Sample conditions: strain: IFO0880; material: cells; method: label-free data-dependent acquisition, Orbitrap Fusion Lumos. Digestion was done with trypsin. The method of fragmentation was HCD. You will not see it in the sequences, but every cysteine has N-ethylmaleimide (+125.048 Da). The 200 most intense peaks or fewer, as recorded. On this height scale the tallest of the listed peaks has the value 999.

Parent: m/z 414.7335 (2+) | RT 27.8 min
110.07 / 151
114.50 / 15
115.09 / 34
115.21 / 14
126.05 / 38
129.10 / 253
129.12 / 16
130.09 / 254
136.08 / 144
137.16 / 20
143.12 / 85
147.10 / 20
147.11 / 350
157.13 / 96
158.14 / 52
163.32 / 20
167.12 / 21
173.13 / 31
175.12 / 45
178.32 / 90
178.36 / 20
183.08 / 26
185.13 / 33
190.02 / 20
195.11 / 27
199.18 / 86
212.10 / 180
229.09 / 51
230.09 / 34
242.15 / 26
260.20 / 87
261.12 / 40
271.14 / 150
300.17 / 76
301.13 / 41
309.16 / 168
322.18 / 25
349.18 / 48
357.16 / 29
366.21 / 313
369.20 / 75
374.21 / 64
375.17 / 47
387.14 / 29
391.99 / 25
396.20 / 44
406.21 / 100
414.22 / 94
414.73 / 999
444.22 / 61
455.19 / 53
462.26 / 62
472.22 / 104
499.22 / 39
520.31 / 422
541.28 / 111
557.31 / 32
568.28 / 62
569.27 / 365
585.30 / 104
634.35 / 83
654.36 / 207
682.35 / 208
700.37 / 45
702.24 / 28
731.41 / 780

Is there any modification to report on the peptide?
No.

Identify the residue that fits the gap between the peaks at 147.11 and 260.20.
Peak-to-peak difference 113.09; matches leucine or isoleucine (L/I), residue mass 113.08.

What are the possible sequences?
1. PPNPYIK: 99%

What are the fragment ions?
129.10,y1-H2O
130.09,y1-NH3
136.08,imm Y
147.11,y1
167.12,a2
195.11,b2
212.10,int(PN)
260.20,y2
261.12,int(PY)
309.16,b3
366.21,y6++
374.21,int(PYI)
375.17,int(NPY)
406.21,b4
414.73,parent++
472.22,int(PNPY)
520.31,y4
541.28,a5
569.27,b5
585.30,int(PNPYI)
634.35,y5
654.36,a6
682.35,b6
731.41,y6

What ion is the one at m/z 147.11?
The peak at m/z 147.11 is the ion y1, which here means the last residue (K), charge 1+.

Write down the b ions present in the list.
b2, b3, b4, b5 and b6.

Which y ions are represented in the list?
y1, y2, y4, y5 and y6.